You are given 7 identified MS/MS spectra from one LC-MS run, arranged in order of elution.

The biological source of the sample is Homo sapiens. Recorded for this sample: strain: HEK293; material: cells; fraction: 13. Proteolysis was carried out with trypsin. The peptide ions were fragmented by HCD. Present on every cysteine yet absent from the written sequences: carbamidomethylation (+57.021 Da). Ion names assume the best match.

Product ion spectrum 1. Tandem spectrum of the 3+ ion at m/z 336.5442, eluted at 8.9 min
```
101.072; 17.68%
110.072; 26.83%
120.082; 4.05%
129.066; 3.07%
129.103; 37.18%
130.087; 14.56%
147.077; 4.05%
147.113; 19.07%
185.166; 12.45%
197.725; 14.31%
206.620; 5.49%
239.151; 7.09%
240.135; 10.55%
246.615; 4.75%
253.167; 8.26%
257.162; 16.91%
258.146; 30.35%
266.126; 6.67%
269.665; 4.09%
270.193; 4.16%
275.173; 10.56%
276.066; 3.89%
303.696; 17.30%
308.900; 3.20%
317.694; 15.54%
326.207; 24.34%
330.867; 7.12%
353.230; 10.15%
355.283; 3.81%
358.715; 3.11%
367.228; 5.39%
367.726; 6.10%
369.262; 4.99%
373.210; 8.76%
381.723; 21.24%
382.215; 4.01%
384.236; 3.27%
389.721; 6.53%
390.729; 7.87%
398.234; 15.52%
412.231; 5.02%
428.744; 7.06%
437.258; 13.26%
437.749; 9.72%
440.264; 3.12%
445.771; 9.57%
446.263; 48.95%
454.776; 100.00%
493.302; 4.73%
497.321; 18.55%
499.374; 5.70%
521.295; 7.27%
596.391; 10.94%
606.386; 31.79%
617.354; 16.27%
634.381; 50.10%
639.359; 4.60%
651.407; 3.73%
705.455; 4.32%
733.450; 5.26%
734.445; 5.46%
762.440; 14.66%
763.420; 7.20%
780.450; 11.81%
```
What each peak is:
  101.072 imm(Q)
  110.072 imm(H)
  129.103 y1-H2O
  130.087 y1-NH3
  147.113 y1
  185.166 a2
  206.620 y3^2+
  257.162 y2-H2O
  258.146 y2-NH3
  266.126 int. HQ
  270.193 int. LR
  275.173 y2
  330.867 parent-NH3^3+
  358.715 b6-NH3^2+
  367.228 b6^2+
  369.262 b3
  384.236 int. RLN
  389.721 y6-NH3^2+
  398.234 y6^2+
  412.231 y3
  446.263 y7-NH3^2+
  454.776 y7^2+
  497.321 int. LRLN
  521.295 int. RLNH
  596.391 b5
  639.359 y5
  705.455 a6
  733.450 b6
Sequence: VLRLNHQK
Estimated probability: 99%
Next best: none in contention
Error: +7.1 ppm; Intensity explained: 54%; Cleavages seen: 6 of 7; Precursor neutral mass: 1006.611 Da

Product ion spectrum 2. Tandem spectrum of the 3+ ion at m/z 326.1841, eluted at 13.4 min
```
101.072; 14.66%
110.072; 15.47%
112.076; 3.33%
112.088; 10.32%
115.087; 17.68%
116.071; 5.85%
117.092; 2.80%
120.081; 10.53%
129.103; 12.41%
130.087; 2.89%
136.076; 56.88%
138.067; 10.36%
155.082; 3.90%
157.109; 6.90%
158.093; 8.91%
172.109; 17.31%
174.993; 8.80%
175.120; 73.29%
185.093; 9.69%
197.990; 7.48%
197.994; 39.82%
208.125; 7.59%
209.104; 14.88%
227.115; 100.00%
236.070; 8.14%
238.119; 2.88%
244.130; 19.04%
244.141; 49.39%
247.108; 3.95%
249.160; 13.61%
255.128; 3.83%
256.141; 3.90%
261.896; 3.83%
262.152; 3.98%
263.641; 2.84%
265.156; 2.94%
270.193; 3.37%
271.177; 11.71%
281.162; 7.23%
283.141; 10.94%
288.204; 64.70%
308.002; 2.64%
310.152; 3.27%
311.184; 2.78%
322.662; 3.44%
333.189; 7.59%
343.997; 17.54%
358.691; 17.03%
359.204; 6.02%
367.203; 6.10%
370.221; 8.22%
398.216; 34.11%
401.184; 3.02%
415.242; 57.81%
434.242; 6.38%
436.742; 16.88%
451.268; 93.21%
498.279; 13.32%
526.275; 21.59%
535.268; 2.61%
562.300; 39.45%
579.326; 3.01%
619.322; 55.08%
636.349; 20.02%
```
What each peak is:
  101.072 imm(Q)
  112.088 imm(R-NH3)
  136.076 imm(Y)
  155.082 int. PG
  157.109 y1-H2O
  158.093 y1-NH3
  175.120 y1
  227.115 b2-NH3
  244.141 b2
  255.128 b5-NH3^2+
  263.641 b5^2+
  270.193 y2-H2O
  271.177 y2-NH3
  283.141 int. PGQ
  288.204 y2
  311.184 int. RPG
  358.691 y6-NH3^2+
  367.203 y6^2+
  370.221 a4
  398.216 b4
  434.242 y3-NH3
  436.742 y7-NH3^2+
  451.268 y3
  498.279 a5
  526.275 b5
  562.300 y4-NH3
  579.326 y4
  619.322 y5-NH3
  636.349 y5
Sequence: SRPGQYIR
Estimated probability: 99%
Next best: none in contention
Error: +5.6 ppm; Intensity explained: 68%; Cleavages seen: 6 of 7; Precursor neutral mass: 975.530 Da

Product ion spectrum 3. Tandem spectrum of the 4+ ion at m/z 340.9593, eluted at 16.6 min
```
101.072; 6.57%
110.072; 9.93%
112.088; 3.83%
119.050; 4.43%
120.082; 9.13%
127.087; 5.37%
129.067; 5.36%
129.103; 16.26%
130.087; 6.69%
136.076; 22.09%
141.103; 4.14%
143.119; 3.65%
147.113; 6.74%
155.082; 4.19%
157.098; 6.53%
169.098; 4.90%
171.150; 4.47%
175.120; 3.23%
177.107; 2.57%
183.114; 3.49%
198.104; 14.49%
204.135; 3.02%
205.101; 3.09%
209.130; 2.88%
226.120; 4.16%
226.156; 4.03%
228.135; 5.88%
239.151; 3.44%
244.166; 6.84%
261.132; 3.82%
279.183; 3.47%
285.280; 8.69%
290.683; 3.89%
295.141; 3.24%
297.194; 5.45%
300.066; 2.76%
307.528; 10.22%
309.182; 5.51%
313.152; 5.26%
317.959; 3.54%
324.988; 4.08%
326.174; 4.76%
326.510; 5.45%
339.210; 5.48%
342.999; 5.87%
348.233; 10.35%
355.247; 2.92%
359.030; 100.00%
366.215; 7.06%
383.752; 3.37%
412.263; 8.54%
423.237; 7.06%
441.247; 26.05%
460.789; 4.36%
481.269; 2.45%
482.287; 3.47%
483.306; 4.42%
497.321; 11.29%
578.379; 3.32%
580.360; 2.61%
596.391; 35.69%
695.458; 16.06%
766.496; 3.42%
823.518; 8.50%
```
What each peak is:
  112.088 imm(R-NH3)
  129.103 y1-H2O
  130.087 y1-NH3
  147.113 y1
  209.130 b2-NH3
  226.120 int. PGA
  226.156 b2
  228.135 int. GAV
  244.166 y2
  279.183 b3-H2O
  297.194 b3
  307.528 y9^3+
  313.152 int. PASG
  348.233 y6^2+
  355.247 int. VVR
  366.215 b4-H2O
  383.752 y7^2+
  412.263 y8^2+
  423.237 b5-H2O
  441.247 b5
  460.789 y9^2+
  497.321 y4
  580.360 int. PGAVVR
  596.391 y5
  695.458 y6
  766.496 y7
  823.518 y8
Sequence: KPASGPGAVVRPPK
Estimated probability: 99%
Next best: none in contention
Error: +6.9 ppm; Intensity explained: 44%; Cleavages seen: 10 of 13; Precursor neutral mass: 1359.808 Da

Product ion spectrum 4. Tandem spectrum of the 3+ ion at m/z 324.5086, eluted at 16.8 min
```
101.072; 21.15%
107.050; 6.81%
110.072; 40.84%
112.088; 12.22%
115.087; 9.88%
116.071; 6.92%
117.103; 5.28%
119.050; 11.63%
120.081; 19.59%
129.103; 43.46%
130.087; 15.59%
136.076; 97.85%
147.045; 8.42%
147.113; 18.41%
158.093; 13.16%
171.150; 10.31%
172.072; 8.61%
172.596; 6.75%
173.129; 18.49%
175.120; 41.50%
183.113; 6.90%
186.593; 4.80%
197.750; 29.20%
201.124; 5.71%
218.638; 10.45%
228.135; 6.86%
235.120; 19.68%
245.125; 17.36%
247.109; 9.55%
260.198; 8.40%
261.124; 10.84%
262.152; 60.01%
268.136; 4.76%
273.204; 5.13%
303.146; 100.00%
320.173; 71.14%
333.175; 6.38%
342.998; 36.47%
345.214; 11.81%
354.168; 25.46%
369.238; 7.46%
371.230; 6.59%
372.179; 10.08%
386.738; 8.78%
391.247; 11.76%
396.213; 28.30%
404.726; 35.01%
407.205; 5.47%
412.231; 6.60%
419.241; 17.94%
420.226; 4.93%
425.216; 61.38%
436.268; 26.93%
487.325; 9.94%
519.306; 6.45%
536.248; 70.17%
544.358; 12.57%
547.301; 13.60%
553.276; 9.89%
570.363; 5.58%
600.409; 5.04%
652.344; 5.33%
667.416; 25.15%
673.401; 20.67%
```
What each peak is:
  101.072 imm(Q)
  112.088 imm(R-NH3)
  136.076 imm(Y)
  158.093 y1-NH3
  175.120 y1
  228.135 int. VQ
  245.125 y2-NH3
  262.152 y2
  268.136 y4-H2O^2+
  303.146 b2-NH3
  320.173 b2
  391.247 a3
  396.213 y6-NH3^2+
  404.726 y6^2+
  407.205 y3-H2O
  419.241 b3
  425.216 y3
  519.306 a4
  536.248 y4-NH3
  547.301 b4
  553.276 y4
  652.344 y5
Sequence: YRVQYSR
Estimated probability: 99%
Next best: none in contention
Error: +5.7 ppm; Intensity explained: 55%; Cleavages seen: 6 of 6; Precursor neutral mass: 970.504 Da

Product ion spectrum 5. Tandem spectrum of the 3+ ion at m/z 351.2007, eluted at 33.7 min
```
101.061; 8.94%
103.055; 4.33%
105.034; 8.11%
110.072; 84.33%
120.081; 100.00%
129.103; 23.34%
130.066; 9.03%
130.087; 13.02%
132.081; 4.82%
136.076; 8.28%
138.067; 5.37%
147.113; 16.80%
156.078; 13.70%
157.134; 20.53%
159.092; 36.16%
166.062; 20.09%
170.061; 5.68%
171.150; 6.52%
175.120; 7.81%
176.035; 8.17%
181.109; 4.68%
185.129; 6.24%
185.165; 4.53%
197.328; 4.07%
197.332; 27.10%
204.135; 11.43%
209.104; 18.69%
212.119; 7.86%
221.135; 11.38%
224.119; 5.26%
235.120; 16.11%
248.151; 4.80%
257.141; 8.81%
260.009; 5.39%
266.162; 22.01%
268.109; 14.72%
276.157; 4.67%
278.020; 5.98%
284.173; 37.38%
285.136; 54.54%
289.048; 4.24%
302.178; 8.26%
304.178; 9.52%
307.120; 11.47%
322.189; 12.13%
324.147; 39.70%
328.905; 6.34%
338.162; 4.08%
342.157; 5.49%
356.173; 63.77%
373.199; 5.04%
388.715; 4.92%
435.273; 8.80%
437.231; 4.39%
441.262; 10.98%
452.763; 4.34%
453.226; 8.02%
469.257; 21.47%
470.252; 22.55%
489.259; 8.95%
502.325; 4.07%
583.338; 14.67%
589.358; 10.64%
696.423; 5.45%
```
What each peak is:
  110.072 imm(H)
  120.081 imm(F)
  129.103 y1-H2O
  130.087 y1-NH3
  147.113 y1
  157.134 int. AI-CO
  159.092 imm(W)
  181.109 int. HA-CO
  185.129 int. AI
  209.104 int. HA
  257.141 a2
  266.162 y2-H2O
  284.173 y2
  285.136 b2
  302.178 y7^3+
  322.189 int. HAI
  324.147 int. WH
  338.162 b3-H2O
  356.173 b3
  435.273 int. HAIL
  437.231 int. LWH
  441.262 a4
  452.763 y7^2+
  453.226 y3-NH3
  469.257 b4
  470.252 y3
  583.338 y4
  696.423 y5
Sequence: FHAILWHK
Estimated probability: 99%
Next best: none in contention
Error: +3.7 ppm; Intensity explained: 69%; Cleavages seen: 7 of 7; Precursor neutral mass: 1050.580 Da

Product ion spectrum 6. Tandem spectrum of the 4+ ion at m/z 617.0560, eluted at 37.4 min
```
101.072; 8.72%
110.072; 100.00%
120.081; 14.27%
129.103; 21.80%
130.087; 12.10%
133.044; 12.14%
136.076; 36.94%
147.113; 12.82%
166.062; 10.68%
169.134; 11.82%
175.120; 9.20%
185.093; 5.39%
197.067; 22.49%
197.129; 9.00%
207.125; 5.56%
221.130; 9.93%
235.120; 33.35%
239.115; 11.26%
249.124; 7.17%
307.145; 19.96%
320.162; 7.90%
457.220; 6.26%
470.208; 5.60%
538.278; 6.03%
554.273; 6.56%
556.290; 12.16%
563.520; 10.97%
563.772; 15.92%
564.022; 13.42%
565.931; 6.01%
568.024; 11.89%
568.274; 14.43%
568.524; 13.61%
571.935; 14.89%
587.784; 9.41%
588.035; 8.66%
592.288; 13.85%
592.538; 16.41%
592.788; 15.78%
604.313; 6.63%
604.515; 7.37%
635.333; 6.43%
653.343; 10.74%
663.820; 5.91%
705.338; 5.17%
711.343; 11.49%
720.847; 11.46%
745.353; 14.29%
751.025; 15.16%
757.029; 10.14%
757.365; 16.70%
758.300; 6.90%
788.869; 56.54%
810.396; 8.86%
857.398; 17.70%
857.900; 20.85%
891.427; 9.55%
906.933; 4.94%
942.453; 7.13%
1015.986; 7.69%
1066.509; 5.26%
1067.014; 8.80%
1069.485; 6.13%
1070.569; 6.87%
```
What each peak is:
  101.072 imm(Q)
  110.072 imm(H)
  120.081 imm(F)
  129.103 y1-H2O
  130.087 y1-NH3
  133.044 imm(C(cam))
  136.076 imm(Y)
  147.113 y1
  169.134 a2
  197.129 b2
  207.125 int. PH-CO
  221.130 int. TF-CO
  235.120 int. PH
  239.115 int. HT
  249.124 int. TF
  307.145 y2
  320.162 int. TFA
  457.220 int. HTFA
  470.208 y3
  554.273 int. PHTFA
  568.024 y18^4+
  568.274 y18^4+ isotope
  568.524 y18^4+ 2nd isotope
  571.935 y13^3+
  592.288 y19^4+
  592.538 y19^4+ isotope
  592.788 y19^4+ 2nd isotope
  635.333 b6-H2O
  653.343 b6
  663.820 y10^2+
  711.343 y17^3+
  745.353 y11^2+
  757.029 y18^3+
  757.365 y18^3+ isotope
  758.300 y5
  788.869 y12^2+
  857.398 y13^2+
  857.900 y13^2+ isotope
  906.933 y14^2+
  942.453 y15^2+
  1015.986 y16^2+
  1066.509 y17^2+
  1067.014 y17^2+ isotope
  1069.485 y8
Sequence: VPHTFAVHSYTRPTICQYCK
Estimated probability: 99%
Next best: none in contention
Error: +6.8 ppm; Intensity explained: 77%; Cleavages seen: 15 of 19; Precursor neutral mass: 2464.195 Da

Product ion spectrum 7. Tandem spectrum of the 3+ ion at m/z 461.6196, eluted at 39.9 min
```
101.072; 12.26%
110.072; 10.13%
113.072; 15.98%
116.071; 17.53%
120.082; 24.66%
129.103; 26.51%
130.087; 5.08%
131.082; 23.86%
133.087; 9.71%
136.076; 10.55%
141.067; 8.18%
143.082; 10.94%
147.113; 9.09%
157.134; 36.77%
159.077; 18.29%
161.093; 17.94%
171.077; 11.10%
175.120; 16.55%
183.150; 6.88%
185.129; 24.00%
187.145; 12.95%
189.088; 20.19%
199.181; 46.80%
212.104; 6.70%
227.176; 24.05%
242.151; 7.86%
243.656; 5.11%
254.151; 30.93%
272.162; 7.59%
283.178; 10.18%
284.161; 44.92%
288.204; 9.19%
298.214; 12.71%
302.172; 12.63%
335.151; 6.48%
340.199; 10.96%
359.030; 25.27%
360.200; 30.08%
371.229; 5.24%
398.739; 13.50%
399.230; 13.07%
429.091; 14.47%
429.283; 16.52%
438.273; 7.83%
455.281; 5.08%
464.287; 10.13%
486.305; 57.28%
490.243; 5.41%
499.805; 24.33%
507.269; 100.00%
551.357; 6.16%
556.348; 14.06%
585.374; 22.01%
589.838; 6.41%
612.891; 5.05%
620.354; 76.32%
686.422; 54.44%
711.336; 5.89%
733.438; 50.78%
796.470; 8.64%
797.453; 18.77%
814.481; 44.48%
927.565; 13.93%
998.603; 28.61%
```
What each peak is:
  101.072 imm(Q)
  129.103 y1-H2O
  130.087 y1-NH3
  131.082 a2
  141.067 b2-H2O
  147.113 y1
  159.077 b2
  212.104 int. GPG
  243.656 y5^2+
  254.151 b3-H2O
  272.162 b3
  283.178 int. PGK
  298.214 int. LIA
  340.199 int. GPGK
  398.739 y8-H2O^2+
  399.230 y8-NH3^2+
  429.283 y4
  438.273 b5-H2O
  455.281 y9-H2O^2+
  464.287 y9^2+
  486.305 y5
  499.805 y10^2+
  551.357 b6-H2O
  556.348 y11^2+
  585.374 y6
  612.891 y12^2+
  686.422 y7
  796.470 y8-H2O
  797.453 y8-NH3
  814.481 y8
  927.565 y9
  998.603 y10
Sequence: GTLIAIQTVGPGKK
Estimated probability: 99%
Next best: none in contention
Error: +5.5 ppm; Intensity explained: 43%; Cleavages seen: 10 of 13; Precursor neutral mass: 1381.837 Da